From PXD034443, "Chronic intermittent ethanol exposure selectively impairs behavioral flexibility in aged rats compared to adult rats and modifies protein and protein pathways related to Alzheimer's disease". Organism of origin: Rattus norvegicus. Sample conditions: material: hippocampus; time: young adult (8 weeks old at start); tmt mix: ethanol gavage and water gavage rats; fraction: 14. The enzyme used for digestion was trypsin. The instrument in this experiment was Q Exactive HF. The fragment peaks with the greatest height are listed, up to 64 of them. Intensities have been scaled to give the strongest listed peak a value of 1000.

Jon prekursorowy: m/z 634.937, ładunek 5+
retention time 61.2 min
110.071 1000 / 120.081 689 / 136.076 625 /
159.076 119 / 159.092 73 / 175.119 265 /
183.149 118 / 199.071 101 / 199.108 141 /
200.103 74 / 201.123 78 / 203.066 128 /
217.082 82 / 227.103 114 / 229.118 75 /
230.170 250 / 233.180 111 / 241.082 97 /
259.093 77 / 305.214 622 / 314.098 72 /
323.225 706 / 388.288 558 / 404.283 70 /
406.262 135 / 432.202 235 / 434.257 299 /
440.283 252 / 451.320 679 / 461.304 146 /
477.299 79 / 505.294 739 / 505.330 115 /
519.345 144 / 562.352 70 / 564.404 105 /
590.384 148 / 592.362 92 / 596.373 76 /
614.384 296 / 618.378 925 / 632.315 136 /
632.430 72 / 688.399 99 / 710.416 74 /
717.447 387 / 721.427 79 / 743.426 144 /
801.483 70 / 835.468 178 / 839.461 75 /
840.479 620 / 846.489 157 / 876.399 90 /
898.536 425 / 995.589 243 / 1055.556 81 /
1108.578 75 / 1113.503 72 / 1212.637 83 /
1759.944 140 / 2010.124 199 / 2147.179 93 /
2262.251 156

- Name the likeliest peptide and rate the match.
  [TMTpro]-EAIVESDSEEENYK[TMTpro]VPEYK[TMTpro]
Assignment confidence: firm
Alternative assignments: n/a

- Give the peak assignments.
  451.320 (y1 +K[TMTpro]) | 614.384 (y2 +Y) | 743.426 (y3 +E) | 840.479 (y4 +P) | 434.257 (b1 +[TMTpro]-E) | 505.294 (b2 +A) | 618.378 (b3 +I) | 717.447 (b4 +V) | 846.489 (b5 +E) | 596.373 (y2-H2O) | 406.262 (a1) | 477.299 (a2) | 590.384 (a3) | 710.416 (NYK[TMTpro] internal) | 839.461 (ENYK[TMTpro] internal) | 136.076 (immonium Y) | 305.214 (intact tag)

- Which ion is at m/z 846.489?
  The peak at m/z 846.489 belongs to b5, i.e. the first 5 residues (EAIVE), charge 1+.

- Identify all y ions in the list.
  y1, y2, y3 and y4.

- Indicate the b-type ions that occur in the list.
  b1, b2, b3, b4 and b5.

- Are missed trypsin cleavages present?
  1 (after K14).